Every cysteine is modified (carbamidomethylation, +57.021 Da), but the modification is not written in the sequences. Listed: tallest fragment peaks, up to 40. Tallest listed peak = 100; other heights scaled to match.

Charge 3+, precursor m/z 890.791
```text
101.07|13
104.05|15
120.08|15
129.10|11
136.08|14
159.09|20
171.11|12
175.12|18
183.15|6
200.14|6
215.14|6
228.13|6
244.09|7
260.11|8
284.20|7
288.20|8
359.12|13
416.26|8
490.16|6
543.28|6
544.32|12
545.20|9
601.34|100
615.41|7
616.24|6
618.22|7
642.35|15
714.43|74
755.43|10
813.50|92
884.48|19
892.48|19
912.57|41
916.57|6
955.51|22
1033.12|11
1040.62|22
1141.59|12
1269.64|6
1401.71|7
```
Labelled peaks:
| m/z | ion |
|---|---|
| 175.12 | y1 |
| 288.20 | y2 |
| 416.26 | y3 |
| 544.32 | y4 |
| 601.34 | y5 |
| 714.43 | y6 |
| 813.50 | y7 |
| 912.57 | y8 |
| 1040.62 | y9 |
| 1401.71 | y12 |
| 171.11 | b2 |
| 284.20 | b3 |
| 642.35 | b6 |
| 755.43 | b7 |
| 884.48 | b8 |
| 955.51 | b9 |
| 1141.59 | b10 |
| 1269.64 | b11 |
| 200.14 | int QV-CO |
| 215.14 | int LT |
| 228.13 | int QV |
| 244.09 | int QD |
| 260.11 | int MQ |
| 359.12 | int QDD |
| 490.16 | int QDDM |
| 545.20 | int WQDD |
| 101.07 | Q immonium |
| 104.05 | M immonium |
| 159.09 | W immonium |
First choice: VALTQELEAWQDDMQVVIGQQLR, probability 99%
Molecular formula: C116H188N32O38S
Backbone bonds with an ion: 17 of 22
From protein: BICD family-like cargo adapter 2 (BICDL2, A1A5D9)
Species: Homo sapiens
Neutral mass: 2669.351 Da

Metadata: The sample was sourced from Homo sapiens. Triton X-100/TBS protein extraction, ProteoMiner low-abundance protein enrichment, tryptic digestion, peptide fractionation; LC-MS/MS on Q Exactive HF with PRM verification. Experimental condition: material: bladder tissue; method: LC-MS/MS, Q Exactive HF. The peptides come from proteins digested with trypsin. Fragmented by HCD.